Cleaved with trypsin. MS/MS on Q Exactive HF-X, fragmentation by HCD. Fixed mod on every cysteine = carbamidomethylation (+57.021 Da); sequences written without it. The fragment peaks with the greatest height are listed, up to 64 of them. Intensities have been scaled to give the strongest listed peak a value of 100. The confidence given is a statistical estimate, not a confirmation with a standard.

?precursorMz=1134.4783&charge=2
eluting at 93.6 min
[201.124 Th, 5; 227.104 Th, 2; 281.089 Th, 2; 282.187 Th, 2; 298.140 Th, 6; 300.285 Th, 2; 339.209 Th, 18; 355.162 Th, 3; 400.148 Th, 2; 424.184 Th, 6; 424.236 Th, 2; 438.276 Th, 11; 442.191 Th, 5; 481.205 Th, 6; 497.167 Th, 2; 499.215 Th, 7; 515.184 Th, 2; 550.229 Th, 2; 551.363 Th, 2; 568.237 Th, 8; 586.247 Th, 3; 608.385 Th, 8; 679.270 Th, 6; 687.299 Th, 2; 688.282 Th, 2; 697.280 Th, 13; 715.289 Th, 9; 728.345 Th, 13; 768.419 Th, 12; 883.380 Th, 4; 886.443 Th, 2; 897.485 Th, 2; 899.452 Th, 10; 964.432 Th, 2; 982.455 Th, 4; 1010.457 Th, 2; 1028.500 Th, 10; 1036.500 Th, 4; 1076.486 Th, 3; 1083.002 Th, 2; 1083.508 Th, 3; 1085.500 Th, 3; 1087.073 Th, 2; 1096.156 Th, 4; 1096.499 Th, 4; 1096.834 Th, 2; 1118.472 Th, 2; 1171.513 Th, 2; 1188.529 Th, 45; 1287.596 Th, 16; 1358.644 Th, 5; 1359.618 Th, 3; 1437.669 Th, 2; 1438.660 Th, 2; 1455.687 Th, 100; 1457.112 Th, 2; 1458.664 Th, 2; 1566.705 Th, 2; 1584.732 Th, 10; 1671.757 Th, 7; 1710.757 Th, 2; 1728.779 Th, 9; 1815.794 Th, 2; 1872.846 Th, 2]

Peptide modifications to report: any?
Yes, the peptide has phosphorylation on S1 and a heavy SILAC label on R21.

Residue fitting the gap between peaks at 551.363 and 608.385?
The step is 57.022; glycine (G) has residue mass 57.021 and matches it.

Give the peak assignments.
| m/z | ion |
|---|---|
| 282.187 | y2 |
| 339.209 | y3 |
| 438.276 | y4 |
| 551.363 | y5 |
| 608.385 | y6 |
| 768.419 | y7 |
| 899.452 | y8 |
| 1028.500 | y9 |
| 1188.529 | y10 |
| 1287.596 | y11 |
| 1358.644 | y12 |
| 1455.687 | y13 |
| 728.345 | y13^2 |
| 1584.732 | y14 |
| 1671.757 | y15 |
| 1728.779 | y16 |
| 1815.794 | y17 |
| 1872.846 | y18 |
| 281.089 | b2 |
| 1171.513 | y10-NH3 |
| 1437.669 | y13-H2O |
| 1438.660 | y13-NH3 |
| 1566.705 | y14-H2O |
| 1710.757 | y16-H2O |
| 298.140 | b3-H3PO4 |
| 355.162 | b4-H3PO4 |
| 442.191 | b5-H3PO4 |
| 499.215 | b6-H3PO4 |
| 586.247 | b7-H3PO4 |
| 715.289 | b8-H3PO4 |
| 883.380 | b10-H3PO4 |
| 982.455 | b11-H3PO4 |
| 1085.500 | parent-H3PO4^2 |
| 227.104 | int. EP |
| 688.282 | int. PAVCEM |

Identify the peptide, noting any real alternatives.
S[Phospho]LDGSGSEPAVCEMCGIVGTR[Label:13C(6)]
P(correct): 0.85
Other possibilities: SLDGS[Phospho]GSEPAVCEMCGIVGTR[Label:13C(6)], probability 0.10
The fragments leave the site open.

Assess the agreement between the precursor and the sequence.
Error +2.4 ppm vs. calculated m/z 1134.4755.